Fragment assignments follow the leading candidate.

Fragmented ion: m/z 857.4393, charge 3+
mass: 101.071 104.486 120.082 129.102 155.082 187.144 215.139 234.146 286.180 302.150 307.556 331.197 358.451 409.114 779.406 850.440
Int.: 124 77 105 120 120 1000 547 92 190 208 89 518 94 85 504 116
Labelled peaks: 234.146 -> y2 +SK, 331.197 -> y3 +P, 779.406 -> y7, 850.440 -> y8 +A, 215.139 -> b2 +TL, 286.180 -> b3 +A, 129.102 -> y1-H2O, 187.144 -> a2, 155.082 -> internal PG, 302.150 -> internal PGF, 120.082 -> immonium F
Ranked matches:
  TLAAEWGEHNITVNALAPGFFPSK	fairly high
Modifications: none
Mass error: -0.2 ppm
Explained intensity: 88%
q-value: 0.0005
Protein match: SDR family oxidoreductase (H16_A1531, Q0KBF8)
Residues: 179-202
Measured neutral mass: 2569.296 Da
Order taken from the database: T1-L2, A4-L16, P18-F21, S23-K24

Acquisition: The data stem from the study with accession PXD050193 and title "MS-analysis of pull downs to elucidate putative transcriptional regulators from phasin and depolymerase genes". Material from Cupriavidus necator H16 was analysed. Sample conditions: strain: Re2058/pCB113 (derived from H16); material: promoter pull-down eluate from crude protein extract; medium: mineral salts medium with canola oil and urea; treatment: promoter DNA pull-down. Protease used: trypsin. Which instrument? Q Exactive HF. Processing: isotope clusters collapsed and converted to charge 1; other peaks left as measured.